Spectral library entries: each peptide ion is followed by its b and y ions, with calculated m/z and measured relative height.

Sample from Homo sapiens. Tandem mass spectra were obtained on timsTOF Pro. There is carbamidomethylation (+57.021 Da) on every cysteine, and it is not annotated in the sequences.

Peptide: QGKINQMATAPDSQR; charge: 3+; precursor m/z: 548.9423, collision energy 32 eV
301.648 | 810 [y5++]
314.182 | 476 [b3]
335.188 | 1000 [b6++]
337.167 | 167 [y6++]
390.210 | 508 [y3]
427.266 | 754 [b4]
505.237 | 651 [y4]
602.289 | 960 [y5]
669.368 | 532 [b6]
673.326 | 873 [y6]
774.374 | 778 [y7]
845.411 | 595 [y8]
976.452 | 357 [y9]
1140.583 | 71 [b11]
1331.637 | 71 [y12]

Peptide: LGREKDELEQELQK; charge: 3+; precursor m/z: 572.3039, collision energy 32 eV
388.255 | 215 [y3]
414.714 | 496 [b7++]
471.256 | 1000 [b8++]
508.767 | 504 [y8++]
584.352 | 156 [b5]
645.357 | 526 [y5]
664.328 | 533 [b11++]
699.378 | 437 [b6]
887.483 | 363 [y7]
941.505 | 430 [b8]

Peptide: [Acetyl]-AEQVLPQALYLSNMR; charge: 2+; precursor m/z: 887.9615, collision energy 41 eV
243.098 | 204 [b2]
306.159 | 134 [y2]
371.156 | 263 [b3]
420.202 | 110 [y3]
470.225 | 1000 [b4]
507.234 | 246 [y4]
583.309 | 171 [b5]
620.318 | 176 [y5]
783.382 | 305 [y6]
879.457 | 110 [b8]
896.466 | 150 [y7]
967.503 | 108 [y8]
1095.562 | 70 [y9]
1192.614 | 275 [y10]
1305.698 | 134 [y11]

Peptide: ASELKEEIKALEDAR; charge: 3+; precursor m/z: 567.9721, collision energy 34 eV
246.156 | 446 [y2]
288.119 | 279 [b3]
361.183 | 387 [y3]
490.226 | 466 [y4]
550.303 | 427 [b10++]
587.309 | 696 [y10++]
603.310 | 373 [y5]
651.357 | 559 [y11++]
658.341 | 554 [b6]
674.347 | 1000 [y6]
707.899 | 373 [y12++]
764.399 | 147 [b14++]
772.420 | 446 [y13++]
787.383 | 279 [b7]
802.442 | 598 [y7]
900.467 | 358 [b8]
915.526 | 255 [y8]
1044.568 | 304 [y9]
1301.706 | 319 [y11]

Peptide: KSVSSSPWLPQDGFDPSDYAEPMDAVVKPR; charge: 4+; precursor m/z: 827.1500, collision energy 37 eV
499.335 | 145 [y4]
506.784 | 682 [y9++]
576.299 | 191 [b6]
656.830 | 231 [b12++]
673.352 | 52 [b7]
688.356 | 364 [y12++]
789.385 | 1000 [y14++]
837.911 | 81 [y15++]
859.431 | 260 [b8]
908.431 | 52 [b17++]
972.515 | 139 [b9]
997.470 | 549 [y18++]
1012.561 | 376 [y9]
1054.983 | 451 [y19++]
1167.539 | 526 [y21++]

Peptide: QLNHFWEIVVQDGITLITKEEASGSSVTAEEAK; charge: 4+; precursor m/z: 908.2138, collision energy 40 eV
242.150 | 646 [b2]
356.193 | 291 [b3]
493.252 | 279 [b4]
534.767 | 778 [b8++]
547.272 | 620 [y5]
633.835 | 1000 [b10++]
648.320 | 462 [y6]
747.388 | 304 [y7]
755.378 | 626 [b12++]
812.389 | 551 [y16++]
826.399 | 525 [b6]
834.420 | 234 [y8]
890.954 | 279 [b15++]
921.452 | 475 [y9]
925.473 | 709 [y18++]
947.497 | 601 [b16++]
955.442 | 260 [b7]
975.997 | 728 [y19++]
978.474 | 228 [y10]
1004.039 | 481 [b17++]
1032.539 | 563 [y20++]
1054.562 | 354 [b18++]
1061.050 | 665 [y21++]
1068.526 | 114 [b8]
1118.563 | 475 [y22++]
1167.595 | 297 [b9]
1265.586 | 209 [y13]

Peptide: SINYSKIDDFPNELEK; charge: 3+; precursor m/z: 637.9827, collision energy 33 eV
389.239 | 879 [y3]
518.282 | 1000 [y4]
518.751 | 185 [b9++]
632.325 | 583 [y5]
717.859 | 741 [y12++]
762.354 | 102 [b13++]
856.412 | 972 [y14++]
876.446 | 500 [y7]
1036.495 | 352 [b9]

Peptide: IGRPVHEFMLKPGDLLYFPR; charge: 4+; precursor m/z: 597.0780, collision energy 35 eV
327.214 | 264 [b3]
395.222 | 694 [b7++]
419.240 | 255 [y3]
424.267 | 217 [b4]
468.756 | 94 [b8++]
523.335 | 468 [b5]
582.303 | 740 [y4]
590.818 | 523 [b10++]
603.338 | 426 [y10++]
660.394 | 226 [b6]
695.388 | 494 [y5]
731.903 | 277 [b13++]
789.417 | 1000 [b14++]
789.437 | 511 [b7]
808.472 | 153 [y6]
923.499 | 166 [y7]
936.505 | 243 [b8]
980.520 | 174 [y8]
981.519 | 247 [y16++]
1067.546 | 89 [b9]
1077.573 | 77 [y9]
1205.668 | 234 [y10]
1308.724 | 38 [b11]

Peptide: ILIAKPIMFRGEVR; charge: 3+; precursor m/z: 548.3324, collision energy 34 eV
227.175 | 399 [b2]
274.187 | 329 [y2]
340.259 | 335 [b3]
447.734 | 557 [y7++]
460.251 | 570 [y4]
504.276 | 1000 [y8++]
539.392 | 722 [b5]
552.803 | 842 [y9++]
616.850 | 684 [y10++]
652.369 | 893 [y11++]
708.911 | 810 [y12++]
763.421 | 430 [y6]
765.453 | 418 [y13++]
1104.598 | 335 [y9]

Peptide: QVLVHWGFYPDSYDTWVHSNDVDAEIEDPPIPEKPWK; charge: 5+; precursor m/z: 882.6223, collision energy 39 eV
228.134 | 312 [b2]
392.721 | 495 [y6++]
484.261 | 529 [b8++]
546.316 | 1000 [y9++]
577.346 | 111 [b5]
668.351 | 409 [y11++]
724.893 | 202 [y12++]
784.435 | 414 [y6]
820.446 | 322 [b7]
854.394 | 336 [b14++]
882.446 | 875 [y15++]
967.515 | 298 [b8]
994.572 | 221 [y8]
1091.625 | 356 [y9]
1130.578 | 130 [b9]
1206.652 | 96 [y10]
1274.072 | 183 [b21++]
1323.606 | 269 [b22++]
1335.694 | 144 [y11]

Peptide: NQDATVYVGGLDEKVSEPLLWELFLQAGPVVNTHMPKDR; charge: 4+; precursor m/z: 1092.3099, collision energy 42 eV
358.136 | 941 [b3]
429.173 | 695 [b4]
515.294 | 754 [y4]
629.289 | 619 [b6]
711.370 | 669 [y13++]
775.399 | 568 [y14++]
792.352 | 500 [b7]
831.941 | 1000 [y15++]
891.421 | 831 [b8]
962.017 | 280 [y17++]
1119.578 | 127 [y19++]
1196.620 | 186 [y10]
1281.188 | 534 [y22++]
1350.695 | 305 [y12]
1421.732 | 712 [y13]